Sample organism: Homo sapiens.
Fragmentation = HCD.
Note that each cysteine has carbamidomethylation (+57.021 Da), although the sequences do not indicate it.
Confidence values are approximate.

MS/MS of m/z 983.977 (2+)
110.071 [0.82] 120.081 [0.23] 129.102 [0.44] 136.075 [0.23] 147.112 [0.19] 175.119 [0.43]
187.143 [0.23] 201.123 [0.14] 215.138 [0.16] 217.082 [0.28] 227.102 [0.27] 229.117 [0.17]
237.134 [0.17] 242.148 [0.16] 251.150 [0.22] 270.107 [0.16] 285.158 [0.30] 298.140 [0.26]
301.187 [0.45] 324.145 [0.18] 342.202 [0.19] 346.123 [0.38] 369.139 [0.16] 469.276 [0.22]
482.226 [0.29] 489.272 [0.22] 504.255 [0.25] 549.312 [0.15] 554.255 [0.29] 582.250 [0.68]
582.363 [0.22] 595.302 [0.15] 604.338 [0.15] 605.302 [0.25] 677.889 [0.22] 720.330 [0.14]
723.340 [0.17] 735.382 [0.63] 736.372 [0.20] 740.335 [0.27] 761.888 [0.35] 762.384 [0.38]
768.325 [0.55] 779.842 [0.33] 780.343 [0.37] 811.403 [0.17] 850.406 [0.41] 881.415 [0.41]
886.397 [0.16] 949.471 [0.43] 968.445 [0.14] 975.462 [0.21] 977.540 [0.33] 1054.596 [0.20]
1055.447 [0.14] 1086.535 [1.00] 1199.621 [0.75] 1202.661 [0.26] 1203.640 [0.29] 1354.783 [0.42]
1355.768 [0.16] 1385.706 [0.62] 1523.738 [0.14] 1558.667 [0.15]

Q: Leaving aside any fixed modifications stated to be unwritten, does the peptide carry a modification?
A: Modifications to report: none.

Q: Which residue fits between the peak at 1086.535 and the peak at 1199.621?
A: They sit 113.086 apart, and that matches leucine or isoleucine (L/I) (residue mass 113.084).

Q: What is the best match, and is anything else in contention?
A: SEEVHWLHVDMGVSSVR (prob. 99%)

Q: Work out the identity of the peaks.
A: 110.071 -> imm(H), 175.119 -> y1, 201.123 -> internal-EV-CO, 217.082 -> b2, 229.117 -> internal-EV, 237.134 -> internal-VH, 251.150 -> internal-LH, 324.145 -> internal-HW, 346.123 -> b3, 554.255 -> a5, 582.250 -> b5, 604.338 -> y6, 735.382 -> y7, 740.335 -> a6, 761.888 -> y13++, 762.384 -> y13++ iso1, 768.325 -> b6, 811.403 -> y14++, 850.406 -> y8, 881.415 -> b7, 949.471 -> y9, 975.462 -> precursor-NH3++, 1086.535 -> y10, 1199.621 -> y11, 1385.706 -> y12

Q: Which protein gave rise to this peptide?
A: Focal adhesion kinase 1 (PTK2, Q05397), residues 92 to 108.

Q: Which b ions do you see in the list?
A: b2, b3, b5, b6 and b7.

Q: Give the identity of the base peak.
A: m/z 1086.535 = y10; the last 10 residues (HVDMGVSSVR), charge 1+.

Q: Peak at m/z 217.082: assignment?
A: m/z 217.082 corresponds to b2, i.e. the first 2 residues (SE), charge 1+.